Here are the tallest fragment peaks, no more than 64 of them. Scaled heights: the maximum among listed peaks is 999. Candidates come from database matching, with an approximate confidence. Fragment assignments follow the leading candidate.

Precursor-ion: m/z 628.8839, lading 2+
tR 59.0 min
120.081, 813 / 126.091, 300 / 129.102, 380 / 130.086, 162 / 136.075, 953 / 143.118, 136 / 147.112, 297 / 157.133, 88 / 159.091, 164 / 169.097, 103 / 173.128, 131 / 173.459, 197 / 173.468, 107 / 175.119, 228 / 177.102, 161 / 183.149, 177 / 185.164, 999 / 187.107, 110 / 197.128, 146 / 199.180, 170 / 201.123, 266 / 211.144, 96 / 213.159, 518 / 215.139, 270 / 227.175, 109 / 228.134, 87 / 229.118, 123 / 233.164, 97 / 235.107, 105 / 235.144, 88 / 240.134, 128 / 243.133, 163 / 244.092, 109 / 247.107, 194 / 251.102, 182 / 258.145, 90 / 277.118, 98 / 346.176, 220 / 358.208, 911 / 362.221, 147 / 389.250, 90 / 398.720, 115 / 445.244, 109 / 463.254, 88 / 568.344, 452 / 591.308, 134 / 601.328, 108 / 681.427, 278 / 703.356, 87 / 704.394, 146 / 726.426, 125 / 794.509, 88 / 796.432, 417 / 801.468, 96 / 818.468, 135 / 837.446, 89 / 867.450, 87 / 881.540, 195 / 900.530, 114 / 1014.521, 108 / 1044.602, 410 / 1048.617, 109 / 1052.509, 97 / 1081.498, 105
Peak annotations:
129.102: y1-H2O
130.086: y1-NH3
136.075: imm. Y
147.112: y1
173.128: int(SI-CO)
183.149: int(LP-CO)
185.164: a2
199.180: int(IL-CO)
201.123: int(SI)
211.144: int(LP)
213.159: b2
227.175: int(IL)
251.102: int(YS)
358.208: y3
389.250: y7-NH3²⁺
445.244: b4-H2O
463.254: b4
568.344: y5
681.427: y6
794.509: y7
881.540: y8
1044.602: y9
Top candidate: LVYSILPIPNK
Estimated confidence: possible
Close rivals: LVYSLLPIPNK (possible)
These differ only by I and L, which have the same mass.
Measured neutral mass: 1255.753 Da

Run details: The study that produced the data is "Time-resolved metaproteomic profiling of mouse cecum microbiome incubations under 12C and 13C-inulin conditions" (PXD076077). The proteins were cleaved with trypsin. Peptides were fragmented with HCD and the spectra were recorded on Orbitrap Fusion.